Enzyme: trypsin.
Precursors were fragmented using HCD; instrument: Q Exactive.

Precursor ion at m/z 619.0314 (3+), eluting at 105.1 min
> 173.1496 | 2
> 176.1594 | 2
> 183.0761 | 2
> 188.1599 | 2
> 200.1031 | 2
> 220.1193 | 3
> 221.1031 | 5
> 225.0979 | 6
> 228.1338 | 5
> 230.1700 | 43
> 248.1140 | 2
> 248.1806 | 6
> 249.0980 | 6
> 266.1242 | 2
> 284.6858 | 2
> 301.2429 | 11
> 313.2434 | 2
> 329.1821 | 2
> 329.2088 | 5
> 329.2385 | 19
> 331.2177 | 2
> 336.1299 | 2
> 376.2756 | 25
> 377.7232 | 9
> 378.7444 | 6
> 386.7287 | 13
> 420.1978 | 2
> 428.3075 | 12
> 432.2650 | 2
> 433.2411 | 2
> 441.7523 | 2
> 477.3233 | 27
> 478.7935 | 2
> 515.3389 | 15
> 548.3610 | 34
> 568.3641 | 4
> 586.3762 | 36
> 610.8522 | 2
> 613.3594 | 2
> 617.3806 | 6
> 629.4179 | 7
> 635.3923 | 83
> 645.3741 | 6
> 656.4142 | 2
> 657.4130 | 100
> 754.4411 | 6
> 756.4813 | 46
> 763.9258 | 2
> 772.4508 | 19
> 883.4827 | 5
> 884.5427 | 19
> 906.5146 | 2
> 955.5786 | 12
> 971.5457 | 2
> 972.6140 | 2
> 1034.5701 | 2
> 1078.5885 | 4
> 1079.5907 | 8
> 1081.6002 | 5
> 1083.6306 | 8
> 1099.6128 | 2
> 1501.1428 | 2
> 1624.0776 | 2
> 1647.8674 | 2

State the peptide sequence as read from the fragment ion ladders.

Since the precursor at m/z 619.0314 has charge 3+, its neutral mass is 1854.072 Da.

The y series is read from the C-terminus and starts from water plus a proton (19.018):
y1 376.2756: +357.2578 = K(+229.16)
y2 477.3233: +101.0477 = T
y3 548.3610: +71.0377 = A
y4 635.3923: +87.0313 = S
y5 772.4508: +137.0585 = H
y7 971.5457: +199.0949 = a gap, perhaps A + Q
y8 1099.6128: +128.0671 = Q
What is left from the last y ion to MH+: 755.47 = unidentified residues

The b series goes from the N-terminus, and its starting value is a proton (1.007):
b1 329.2385: +328.2312 = V with the terminal +229.16
b2 428.3075: +99.0690 = V
b3 515.3389: +87.0314 = S
b4 586.3762: +71.0373 = A
b5 657.4130: +71.0368 = A
b6 756.4813: +99.0683 = V
b7 884.5427: +128.0614 = Q
b8 955.5786: +71.0359 = A
b9 1083.6306: +128.0520 = Q

The peptide [TMT6plex]-VVSAAVQAQHSATK[TMT6plex] is the match, with a theoretical mass of 1854.073 Da.

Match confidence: high
Fragment assignments: {"376.2756": "y(1)", "477.3233": "y(2)", "548.3610": "y(3)", "635.3923": "y(4)", "772.4508": "y(5)", "386.7287": "y(5)++", "971.5457": "y(7)", "1099.6128": "y(8)", "763.9258": "y(13)++", "329.2385": "b(1)", "428.3075": "b(2)", "515.3389": "b(3)", "586.3762": "b(4)", "657.4130": "b(5)", "756.4813": "b(6)", "884.5427": "b(7)", "955.5786": "b(8)", "1083.6306": "b(9)", "610.8522": "b(10)++", "617.3806": "y(4)-H2O", "754.4411": "y(5)-H2O", "377.7232": "y(5)-H2O++", "883.4827": "y(6)-NH3", "441.7523": "y(6)-H2O++", "1081.6002": "y(8)-H2O", "568.3641": "b(4)-H2O", "301.2429": "a(1)", "629.4179": "a(5)", "613.3594": "prec-NH3+++", "200.1031": "int QA", "225.0979": "int HS", "228.1338": "int VQ", "266.1242": "int QH", "329.1821": "int VSAA", "230.1700": "tag ion"}